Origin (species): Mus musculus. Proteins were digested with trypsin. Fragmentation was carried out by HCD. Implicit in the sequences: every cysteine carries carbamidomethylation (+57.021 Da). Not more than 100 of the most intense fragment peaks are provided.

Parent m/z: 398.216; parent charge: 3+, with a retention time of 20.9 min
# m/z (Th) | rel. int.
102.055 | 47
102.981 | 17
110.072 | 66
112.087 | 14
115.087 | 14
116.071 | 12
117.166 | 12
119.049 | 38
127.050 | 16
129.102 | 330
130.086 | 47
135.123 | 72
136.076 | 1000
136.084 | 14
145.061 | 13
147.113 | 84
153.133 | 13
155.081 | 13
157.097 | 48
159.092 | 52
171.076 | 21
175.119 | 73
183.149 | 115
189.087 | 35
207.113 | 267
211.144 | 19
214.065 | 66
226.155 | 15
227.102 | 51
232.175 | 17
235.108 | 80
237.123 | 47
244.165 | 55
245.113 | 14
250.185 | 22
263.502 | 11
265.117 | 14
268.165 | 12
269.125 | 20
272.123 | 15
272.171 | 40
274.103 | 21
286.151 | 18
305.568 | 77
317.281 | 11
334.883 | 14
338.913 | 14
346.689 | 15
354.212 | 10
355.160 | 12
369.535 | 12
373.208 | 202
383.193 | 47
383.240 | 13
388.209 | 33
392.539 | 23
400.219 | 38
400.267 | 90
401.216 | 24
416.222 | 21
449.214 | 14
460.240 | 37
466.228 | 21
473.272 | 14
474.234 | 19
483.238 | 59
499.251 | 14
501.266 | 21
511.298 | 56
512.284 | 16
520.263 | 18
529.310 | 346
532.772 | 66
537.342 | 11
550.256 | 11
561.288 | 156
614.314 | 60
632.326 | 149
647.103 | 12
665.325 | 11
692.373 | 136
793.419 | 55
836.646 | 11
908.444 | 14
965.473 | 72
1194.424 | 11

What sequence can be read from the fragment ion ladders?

In neutral form, the 3+ precursor at m/z 398.216 has a mass of 1191.626 Da.

Start at 19.018 (water plus a proton) and follow the y series from the C-terminus:
y1 147.113: +128.095 = K
y2 244.165: +97.052 = P
y3 400.267: +156.102 = R
y4 529.310: +129.043 = E
y5 692.373: +163.063 = Y
y6 793.419: +101.046 = T
y7 908.444: +115.025 = D
y8 965.473: +57.029 = G
Last y -> MH+ (whole peptide): 227.16 = perhaps K + V (order unknown)

From a start of one proton (1.007), the b ions read from the N-terminal end:
b? 400.219: +399.212 = a stretch of undetermined residues
b? 501.266: +101.047 = T

Partial sequence: [227.16]GDTYERPK.

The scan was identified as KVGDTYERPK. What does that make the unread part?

227.16 Da is KV, whose residues add up to 227.163.
The peptide's calculated mass is 1191.625 Da.

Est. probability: 99%
Peaks accounted for: E immonium (102.055); R-NH3 immonium (112.087); y1-H2O (129.102); y1-NH3 (130.086); Y immonium (136.076); y1 (147.113); int(VG) (157.097); b2-NH3 (211.144); y2-H2O (226.155); int(TY-CO) (237.123); y2 (244.165); int(TY) (265.117); b3-NH3 (268.165); int(VGD) (272.123); int(GDT) (274.103); int(ER) (286.151); y5^2 (346.689); b4-NH3 (383.193); y3-NH3 (383.240); y6-H2O^2 (388.209); precursor-NH3^3 (392.539); b4 (400.219); y3 (400.267); int(YER) (449.214); a5 (473.272); y8-H2O^2 (474.234); y8^2 (483.238); b5 (501.266); y4-H2O (511.298); y4-NH3 (512.284); y4 (529.310); y9^2 (532.772); y5 (692.373); y6 (793.419); y7 (908.444); y8 (965.473)